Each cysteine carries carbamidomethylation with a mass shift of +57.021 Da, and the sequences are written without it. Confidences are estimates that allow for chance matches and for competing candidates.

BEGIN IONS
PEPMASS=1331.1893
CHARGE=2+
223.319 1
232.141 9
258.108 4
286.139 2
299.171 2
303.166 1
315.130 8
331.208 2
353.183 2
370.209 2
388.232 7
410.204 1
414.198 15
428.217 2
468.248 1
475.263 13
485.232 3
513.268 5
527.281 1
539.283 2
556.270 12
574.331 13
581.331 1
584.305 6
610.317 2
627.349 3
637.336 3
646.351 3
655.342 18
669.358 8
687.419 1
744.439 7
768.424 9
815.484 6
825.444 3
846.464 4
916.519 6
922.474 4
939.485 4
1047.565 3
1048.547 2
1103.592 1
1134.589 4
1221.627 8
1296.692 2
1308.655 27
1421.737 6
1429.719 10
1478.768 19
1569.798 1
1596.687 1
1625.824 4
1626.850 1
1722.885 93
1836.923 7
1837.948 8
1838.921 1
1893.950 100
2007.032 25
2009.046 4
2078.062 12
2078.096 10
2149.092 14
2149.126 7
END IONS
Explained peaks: 232.141 -> y2+ +GR; 331.208 -> y3+ +V; 388.232 -> y4+ +G; 475.263 -> y5+ +S; 574.331 -> y6+ +V; 687.419 -> y7+ +I; 744.439 -> y8+ +G; 815.484 -> y9+ +A; 916.519 -> y10+ +T; 1047.565 -> y11+ +M; 1134.589 -> y12+ +S; 1221.627 -> y13+ +S; 1308.655 -> y14+ +S; 1421.737 -> y15+ +L; 1478.768 -> y16+ +G; 1625.824 -> y17+ +F; 1722.885 -> y18+ +P; 1836.923 -> y19+ +N; 1893.950 -> y20+ +G; 2007.032 -> y21+ +I; 2078.062 -> y22+ +A; 2149.092 -> y23+ +A; 286.139 -> b3+ +VGE; 414.198 -> b4+ +Q; 513.268 -> b5+ +V; 584.305 -> b6+ +A; 655.342 -> b7+ +A; 768.424 -> b8+ +I; 825.444 -> b9+ +G; 939.485 -> b10+ +N; 637.336 -> b7-H2O+; 922.474 -> b10-NH3+; 627.349 -> a7+; 258.108 -> internal-EQ; 299.171 -> internal-QVA; 315.130 -> internal-GEQ; 370.209 -> internal-QVAA; 428.217 -> internal-EQVA
Plausible peptides:
1. VGEQVAAIGNPFGLSSSMTAGIVSGVGR (confidence 99%)
Calculated monoisotopic mass: 2660.3592 Da; Share of listed intensity explained: 84%; Bonds covered: 24 of 27; Source protein: Putative 2-alkenal reductase (NVIE_011300, A0A060HP70); Location: 180-207; Organism: Nitrososphaera viennensis

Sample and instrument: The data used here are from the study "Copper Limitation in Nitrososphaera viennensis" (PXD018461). Organism(s): Nitrososphaera viennensis EN76. Sample details: strain: EN76; material: cells; treatment: copper limitation (TETA chelator); time: 13 days; extract: TRIzol protein extract. Protein cleavage by trypsin. The mass spectrometer used for acquisition was Q Exactive Plus. Processing: isotope clusters collapsed and converted to charge 1; other peaks left as measured.